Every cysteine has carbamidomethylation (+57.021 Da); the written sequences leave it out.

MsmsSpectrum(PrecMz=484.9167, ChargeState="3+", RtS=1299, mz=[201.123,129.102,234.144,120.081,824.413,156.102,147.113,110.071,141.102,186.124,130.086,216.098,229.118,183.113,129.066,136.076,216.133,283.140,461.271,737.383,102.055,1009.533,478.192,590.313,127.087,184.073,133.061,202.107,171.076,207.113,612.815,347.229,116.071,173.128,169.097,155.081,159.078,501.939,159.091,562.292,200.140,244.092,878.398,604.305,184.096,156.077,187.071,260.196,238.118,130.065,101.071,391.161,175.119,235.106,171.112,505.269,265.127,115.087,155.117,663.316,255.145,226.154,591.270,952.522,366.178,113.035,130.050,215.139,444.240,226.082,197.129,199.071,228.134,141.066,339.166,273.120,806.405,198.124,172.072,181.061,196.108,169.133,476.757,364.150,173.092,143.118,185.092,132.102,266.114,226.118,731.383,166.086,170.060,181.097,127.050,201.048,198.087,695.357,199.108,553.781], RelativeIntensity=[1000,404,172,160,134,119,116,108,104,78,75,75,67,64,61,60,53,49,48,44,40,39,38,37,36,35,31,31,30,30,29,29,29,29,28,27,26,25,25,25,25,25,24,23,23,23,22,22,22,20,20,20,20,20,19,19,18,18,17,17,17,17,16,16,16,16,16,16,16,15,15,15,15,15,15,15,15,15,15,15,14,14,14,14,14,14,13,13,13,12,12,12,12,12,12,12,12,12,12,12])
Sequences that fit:
- DITNGKSFENISK, 0.99
PTMs: none
Formula: C62H101N17O23
Monoisotopic mass: 1451.7256 Da
Error: +1.8 ppm
Backbone bonds with an ion: 11 of 12
Source protein: Ras-related protein Rab-10 (RAB10, P61026)
Species: Homo sapiens
Order taken from the database: D1-I2
Peaks accounted for: 102.06 E immonium | 120.08 F immonium | 129.10 y1-H2O | 130.09 y1-NH3 | 147.11 y1 | 172.07 internal NG | 186.12 internal GK | 197.13 internal IT-H2O | 198.09 internal TN-H2O | 200.14 internal NI-CO | 201.12 a2 | 207.11 internal SF-CO | 215.14 internal IT | 216.10 internal TN | 216.13 y2-H2O | 226.08 internal EN-H2O | 228.13 internal NI | 229.12 b2 | 234.14 y2 | 235.11 internal SF | 244.09 internal EN | 273.12 internal TNG | 347.23 y3 | 364.15 internal SFE | 391.16 internal FEN | 444.24 y4-NH3 | 461.27 y4 | 476.76 y8²⁺ | 478.19 internal SFEN | 505.27 y9²⁺ | 553.78 y10-NH3²⁺ | 562.29 y10²⁺ | 590.31 y5 | 604.31 y11-NH3²⁺ | 612.82 y11²⁺ | 737.38 y6 | 806.41 y7-H2O | 824.41 y7 | 1009.53 y9

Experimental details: Source species: Homo sapiens. Experimental condition: strain: EBV-transformed B-lymphoblastoid cell line; material: cells; medium: RPMI with 10% fetal calf serum; extract: HLA-DQ bound peptides, anti-DQ affinity purification and acid elution; method: nano-LC C18, Q Exactive data-dependent acquisition, positive mode. Fragmented by HCD.